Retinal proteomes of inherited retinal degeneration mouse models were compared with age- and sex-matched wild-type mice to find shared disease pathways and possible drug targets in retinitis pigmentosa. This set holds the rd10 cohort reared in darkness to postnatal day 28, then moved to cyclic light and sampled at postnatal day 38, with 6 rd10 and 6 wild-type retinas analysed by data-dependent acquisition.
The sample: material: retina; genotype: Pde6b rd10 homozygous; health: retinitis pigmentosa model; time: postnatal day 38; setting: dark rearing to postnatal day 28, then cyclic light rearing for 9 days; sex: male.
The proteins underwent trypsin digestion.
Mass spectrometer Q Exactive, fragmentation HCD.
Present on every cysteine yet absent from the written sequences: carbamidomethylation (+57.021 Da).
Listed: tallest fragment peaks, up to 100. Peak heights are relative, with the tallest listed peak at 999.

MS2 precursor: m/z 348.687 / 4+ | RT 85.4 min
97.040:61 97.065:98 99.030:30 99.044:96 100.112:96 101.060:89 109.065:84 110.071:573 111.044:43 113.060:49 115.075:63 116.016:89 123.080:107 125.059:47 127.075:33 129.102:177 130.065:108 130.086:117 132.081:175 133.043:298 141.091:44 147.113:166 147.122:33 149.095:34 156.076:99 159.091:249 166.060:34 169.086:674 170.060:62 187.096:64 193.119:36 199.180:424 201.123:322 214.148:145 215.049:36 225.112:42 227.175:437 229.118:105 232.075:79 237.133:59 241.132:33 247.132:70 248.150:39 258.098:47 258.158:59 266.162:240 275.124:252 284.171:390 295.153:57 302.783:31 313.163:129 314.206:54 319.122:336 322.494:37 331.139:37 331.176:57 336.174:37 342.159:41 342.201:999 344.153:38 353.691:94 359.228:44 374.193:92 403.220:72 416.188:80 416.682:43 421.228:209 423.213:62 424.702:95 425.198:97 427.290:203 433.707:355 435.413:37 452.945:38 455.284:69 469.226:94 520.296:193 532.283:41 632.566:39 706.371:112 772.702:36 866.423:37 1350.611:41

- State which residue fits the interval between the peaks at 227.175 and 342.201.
  The gap amounts to 115.026; the matching residue is aspartate (D) at residue mass 115.027.

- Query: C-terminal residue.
  It is lysine (K).

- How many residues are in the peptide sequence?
  11 amino acid residues.

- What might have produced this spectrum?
  ILDIACWVHHK (confidence 99%)

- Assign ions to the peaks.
  110.071 is Imm-H, 129.102 is y(1)-18, 130.086 is y(1)-17, 133.043 is Imm-C(cam), 147.113 is y(1), 159.091 is Imm-W, 199.180 is a(2), 201.123 is int LD-28, 227.175 is b(2), 229.118 is int LD, 232.075 is int AC, 237.133 is int VH, 266.162 is y(2)-18, 275.124 is int HH, 284.171 is y(2), 314.206 is a(3), 342.201 is b(3), 353.691 is y(5)(2+), 374.193 is int VHH, 403.220 is y(3)-18, 421.228 is y(3), 423.213 is int WVH, 425.198 is y(6)-17(2+), 427.290 is a(4), 433.707 is y(6)(2+), 455.284 is b(4), 469.226 is y(7)(2+), 520.296 is y(4), 706.371 is y(5)

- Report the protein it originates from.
  Cathepsin D (Ctsd, P18242), residues 112 to 122.

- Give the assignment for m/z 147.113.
  m/z 147.113 represents y(1), namely the last residue (K), charge 1+.

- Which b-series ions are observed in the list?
  b2, b3 and b4.

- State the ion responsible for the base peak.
  m/z 342.201 = b(3); the first 3 residues (ILD), charge 1+.